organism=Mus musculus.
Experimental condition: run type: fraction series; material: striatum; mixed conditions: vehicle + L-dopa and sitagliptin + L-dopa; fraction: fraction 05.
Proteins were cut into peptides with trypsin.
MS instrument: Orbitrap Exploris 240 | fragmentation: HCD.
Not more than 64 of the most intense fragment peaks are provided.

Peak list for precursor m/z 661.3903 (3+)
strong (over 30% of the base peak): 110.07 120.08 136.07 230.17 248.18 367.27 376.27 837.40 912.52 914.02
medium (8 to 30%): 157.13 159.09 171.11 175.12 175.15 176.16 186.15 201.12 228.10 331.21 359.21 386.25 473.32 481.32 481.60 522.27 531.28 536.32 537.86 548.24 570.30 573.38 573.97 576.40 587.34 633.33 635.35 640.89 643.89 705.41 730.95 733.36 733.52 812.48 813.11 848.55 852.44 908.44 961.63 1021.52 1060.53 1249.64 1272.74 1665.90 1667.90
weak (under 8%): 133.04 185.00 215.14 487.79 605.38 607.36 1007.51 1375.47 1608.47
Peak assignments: [(376.27, "y1 +K[TMT6plex]"), (733.52, "y2 +K[TMT6plex]"), (367.27, "y2++"), (848.55, "y3 +D"), (961.63, "y4 +L"), (481.32, "y4++"), (537.86, "y5++ +L"), (573.38, "y6++ +A"), (730.95, "y9++ +LSD"), (812.48, "y10++ +Y"), (359.21, "b1 +[TMT6plex]-E"), (522.27, "b2 +Y"), (635.35, "b3 +L"), (837.40, "b5 +SD"), (908.44, "b6 +A"), (1021.52, "b7 +L"), (1249.64, "b9 +LD"), (331.21, "a1"), (607.36, "a3"), (201.12, "internal-LS"), (136.07, "Y immonium"), (230.17, "cleaved tag")]
Proposed peptides:
#1 [TMT6plex]-EYLSDALLDK[TMT6plex]K[TMT6plex] - secure
Mods: a TMT 6/10/11-plex tag on the N-terminus, a TMT 6/10/11-plex tag on K10 and a TMT 6/10/11-plex tag on K11 | Calculated mass: 1981.1704 Da | Error: -10.8 ppm | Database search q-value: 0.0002 | Neutral mass: 1981.149 Da